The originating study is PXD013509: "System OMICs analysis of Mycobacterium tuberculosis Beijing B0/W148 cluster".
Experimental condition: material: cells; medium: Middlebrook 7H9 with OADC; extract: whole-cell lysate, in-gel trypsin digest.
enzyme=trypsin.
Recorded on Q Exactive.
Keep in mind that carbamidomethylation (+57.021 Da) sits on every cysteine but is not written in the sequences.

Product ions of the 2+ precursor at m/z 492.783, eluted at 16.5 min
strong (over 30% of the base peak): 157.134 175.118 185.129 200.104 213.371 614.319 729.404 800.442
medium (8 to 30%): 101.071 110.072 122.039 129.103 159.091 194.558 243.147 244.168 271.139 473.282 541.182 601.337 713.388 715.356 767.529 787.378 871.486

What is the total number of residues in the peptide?
10 residues.

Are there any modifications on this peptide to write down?
Modifications to report: none.

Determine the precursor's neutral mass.
Neutral mass = 2 × (m/z − 1.00728) = 983.551 Da.

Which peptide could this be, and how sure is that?
LAAGAQNAIR - 0.99

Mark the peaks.
101.071: Imm-Q, 157.134: a2, 175.118: y1, 185.129: b2, 200.104: int. AQ, 271.139: int. AAGA, 473.282: y4, 601.337: y5, 729.404: y7, 800.442: y8, 871.486: y9

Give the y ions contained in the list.
y1, y4, y5, y7, y8 and y9.

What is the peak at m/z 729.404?
m/z 729.404 is labelled y7, which refers to the last 7 residues (GAQNAIR), charge 1+.

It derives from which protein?
Enoyl-CoA hydratase (DSJ38_10410, A0ABD7H9E2), residues 209 to 218 (shared; other genes: 1).